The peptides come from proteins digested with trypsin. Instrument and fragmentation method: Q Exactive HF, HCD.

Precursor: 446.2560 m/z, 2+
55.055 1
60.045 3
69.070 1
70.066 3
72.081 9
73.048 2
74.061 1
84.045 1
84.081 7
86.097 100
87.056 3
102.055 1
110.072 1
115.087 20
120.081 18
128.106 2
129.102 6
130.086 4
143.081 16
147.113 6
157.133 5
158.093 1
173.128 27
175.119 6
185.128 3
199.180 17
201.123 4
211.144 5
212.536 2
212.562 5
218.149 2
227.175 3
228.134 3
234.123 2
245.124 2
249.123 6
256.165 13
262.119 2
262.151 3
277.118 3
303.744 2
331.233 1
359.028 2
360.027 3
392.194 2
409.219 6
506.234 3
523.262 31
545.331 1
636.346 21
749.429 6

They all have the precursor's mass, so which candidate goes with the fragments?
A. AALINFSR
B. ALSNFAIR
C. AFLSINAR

A fits best.

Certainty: 99%
Fragment matches:
86.097: Imm-L/I
523.262: y4
636.346: y5
115.087: a2
120.081: Imm-F
199.180: internal LI-CO
143.081: b2
256.165: b3
409.219: y3
749.429: y6
175.119: y1
157.133: internal AL-CO
227.175: internal LI
87.056: Imm-N
228.134: internal IN
506.234: y4-NH3
60.045: Imm-S
185.128: internal AL
262.151: y2
245.124: y2-NH3
392.194: y3-NH3
262.119: internal NF
234.123: internal NF-CO
158.093: y1-NH3